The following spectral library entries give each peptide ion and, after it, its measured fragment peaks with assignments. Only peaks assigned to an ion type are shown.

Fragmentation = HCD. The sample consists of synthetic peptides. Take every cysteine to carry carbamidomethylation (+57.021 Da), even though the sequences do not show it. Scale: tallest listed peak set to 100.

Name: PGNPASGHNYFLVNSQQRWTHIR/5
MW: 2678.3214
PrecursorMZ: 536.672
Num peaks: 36
110.071 30 Imm-H
120.081 53 Imm-F
127.087 6 a2
136.076 22 Imm-Y
141.102 6 int(PA-CO)
155.081 16 b2
169.096 5 int(PA)
175.119 22 y1
269.125 31 b3
288.205 6 y2
359.666 5 b8++
366.177 7 b4
416.688 31 b9++
425.263 6 y3
489.705 7 b10-NH3++
498.219 48 b10++
554.293 5 y8-NH3++
562.812 9 y8++
564.248 8 b7-NH3
571.754 22 b11++
597.810 5 y9-NH3++
598.310 7 y9-NH3++ isotope
606.323 38 y9++
628.303 5 b12++
654.339 9 y10-H2O++
654.835 23 y10-NH3++
663.345 100 y10++
668.829 10 b13-H2O++
669.327 11 b13-H2O++ isotope
704.367 16 y11-NH3++
712.391 8 y5
712.880 39 y11++
760.914 6 y12-NH3++
769.423 16 y12++
842.953 7 y13++
843.458 11 y13++ isotope
How sure: 0.99

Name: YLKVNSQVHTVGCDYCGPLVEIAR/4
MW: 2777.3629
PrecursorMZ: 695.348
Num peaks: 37
110.072 20 Imm-H
127.087 9 int(GP-CO)
133.043 28 Imm-C(cam)
136.076 100 Imm-Y
155.081 11 int(GP)
173.128 6 int(TV-CO)
175.119 23 y1
183.149 24 int(PL-CO)
201.123 8 int(TV)
211.144 13 int(PL)
218.059 5 int(GC)
229.120 5 int(VE)
242.186 5 int(LK)
246.156 5 y2
249.160 24 a2
268.166 8 int(GPL)
277.154 10 b2
333.087 6 int(GCD)
342.214 6 y3-NH3
359.241 18 y3
399.248 20 y7++
488.283 45 y4
504.322 12 b4
535.291 5 b9++
585.819 7 b10++
587.351 60 y5
626.349 7 b11-H2O++
635.353 9 b11++
700.436 24 y6
743.873 6 b13++
744.374 6 b13++ isotope
792.381 7 b14-H2O++
797.489 47 y7
801.391 52 b14++
854.510 69 y8
932.525 5 b8
1014.541 27 y9
How sure: 0.99

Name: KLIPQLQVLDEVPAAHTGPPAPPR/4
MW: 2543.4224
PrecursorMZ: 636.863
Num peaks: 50
110.071 9 Imm-H
169.097 6 int(PA)
201.123 5 int(LD-CO)
209.104 4 int(AH)
217.082 5 int(DE-CO)
226.119 20 int(PQ)
229.118 10 int(LD)
240.135 6 int(PAA)
242.150 6 int(QL)
245.077 18 int(DE)
290.695 4 b5++
317.688 4 y6++
327.275 4 a3
337.260 11 b3-H2O
339.203 13 int(IPQ)
344.145 5 int(DEV)
352.198 6 y3-NH3
355.271 40 b3
358.161 15 int(LDE)
369.224 16 y3
377.193 8 int(PAAH)
390.212 4 y12+++
456.246 11 y9-H2O++
457.231 8 int(VLDE)
460.800 4 b8++
465.252 10 y9++
467.261 20 int(PQLQ)
478.240 5 int(PAAHT)
491.767 5 y10-H2O++
500.770 6 y10++
535.263 6 int(PAAHTG)
536.286 6 y11++
537.315 10 y5
566.330 12 int(PQLQV)
575.810 28 y12-H2O++
580.383 20 b5
584.815 100 y12++
679.413 5 int(PQLQVL)
691.389 34 y7
698.870 4 y14++
756.386 14 y15++
792.436 30 y8
812.927 7 y16++
821.525 21 b7
920.595 17 b8
929.496 15 y9
1000.532 6 y10
1071.570 5 y11
1168.623 35 y12
1277.752 6 b11
How sure: 0.99

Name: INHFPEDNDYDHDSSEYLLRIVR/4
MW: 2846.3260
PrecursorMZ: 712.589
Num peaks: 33
110.071 100 Imm-H
120.081 41 Imm-F
136.076 45 Imm-Y
175.119 41 y1
199.108 23 int(PE-CO)
225.097 5 int(DH-CO)
227.102 15 int(PE)
228.134 5 b2
252.109 20 int(NH)
253.092 16 int(DH)
257.139 28 int(HF-CO)
274.186 5 y2
285.133 18 int(HF)
342.130 12 int(PED)
347.182 14 b3-H2O
348.164 15 b3-NH3
365.192 39 b3
387.271 7 y3
399.177 6 int(NHF)
466.807 10 y7++
496.602 7 y12+++
526.348 7 y4-NH3
571.198 7 int(PEDND)
618.361 41 y10++
639.437 8 y5-NH3
675.871 24 y11++
735.892 9 y12-NH3++
744.403 41 y12++
752.511 6 y6-NH3
801.921 10 y13++
883.446 9 y14++
883.953 12 y14++ isotope
1235.707 5 y10
How sure: 0.99

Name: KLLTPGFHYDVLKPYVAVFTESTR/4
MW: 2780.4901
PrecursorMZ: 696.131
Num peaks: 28
110.071 48 Imm-H
120.081 100 Imm-F
136.076 55 Imm-Y
169.133 17 b3-H2O++
175.119 28 y1
197.128 12 int(LT-H2O)
199.181 22 int(LL-CO)
215.138 20 int(LT)
225.159 12 b2-NH3
227.177 21 int(LL)
233.128 34 int(PY-CO)
242.186 18 b2
261.122 40 int(PY)
360.192 21 int(PYV)
363.198 15 y3
431.231 16 int(PYVA)
492.240 22 y4
586.806 17 b10++
587.308 19 b10++ isotope
593.288 54 y5
635.324 13 y11++
636.336 19 b11++
740.355 95 y6
839.429 47 y7
910.461 68 y8
1009.524 20 y9
1172.594 12 b10
1269.654 38 y11
How sure: 0.99